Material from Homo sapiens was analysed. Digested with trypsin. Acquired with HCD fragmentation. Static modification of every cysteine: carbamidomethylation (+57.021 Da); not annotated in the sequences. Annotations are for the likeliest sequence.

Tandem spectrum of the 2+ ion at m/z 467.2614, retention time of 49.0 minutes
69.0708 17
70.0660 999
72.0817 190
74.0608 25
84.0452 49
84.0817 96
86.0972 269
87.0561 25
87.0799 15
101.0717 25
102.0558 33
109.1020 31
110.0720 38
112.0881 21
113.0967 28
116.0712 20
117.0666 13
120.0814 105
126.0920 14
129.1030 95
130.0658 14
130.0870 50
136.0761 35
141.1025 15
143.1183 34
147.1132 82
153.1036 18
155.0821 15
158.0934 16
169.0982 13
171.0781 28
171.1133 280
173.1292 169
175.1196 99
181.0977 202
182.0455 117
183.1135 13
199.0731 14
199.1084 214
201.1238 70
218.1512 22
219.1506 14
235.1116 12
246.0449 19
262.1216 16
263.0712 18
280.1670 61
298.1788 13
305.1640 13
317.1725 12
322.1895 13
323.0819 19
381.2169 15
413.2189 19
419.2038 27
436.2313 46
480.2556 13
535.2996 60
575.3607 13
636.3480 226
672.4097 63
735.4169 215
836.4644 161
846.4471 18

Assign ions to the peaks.
175.1196 -> y1; 322.1895 -> y2; 436.2313 -> y3; 535.2996 -> y4; 636.3480 -> y5; 735.4169 -> y6; 836.4644 -> y7; 199.1084 -> b2; 298.1788 -> b3; 158.0934 -> y1-NH3; 305.1640 -> y2-NH3; 419.2038 -> y3-NH3; 181.0977 -> b2-H2O; 280.1670 -> b3-H2O; 381.2169 -> b4-H2O; 171.1133 -> a2; 173.1292 -> internal-TV-CO; 183.1135 -> internal-TV-H2O; 201.1238 -> internal-TV; 262.1216 -> internal-NF; 70.0660 -> immonium P; 72.0817 -> immonium V; 74.0608 -> immonium T; 87.0561 -> immonium N; 112.0881 -> immonium R-NH3; 120.0814 -> immonium F

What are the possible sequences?
PTVTVNFR
Conf.: 99%

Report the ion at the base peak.
The peak at m/z 70.0660 is assigned to immonium P, which represents the immonium ion of proline.

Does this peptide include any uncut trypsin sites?
None present.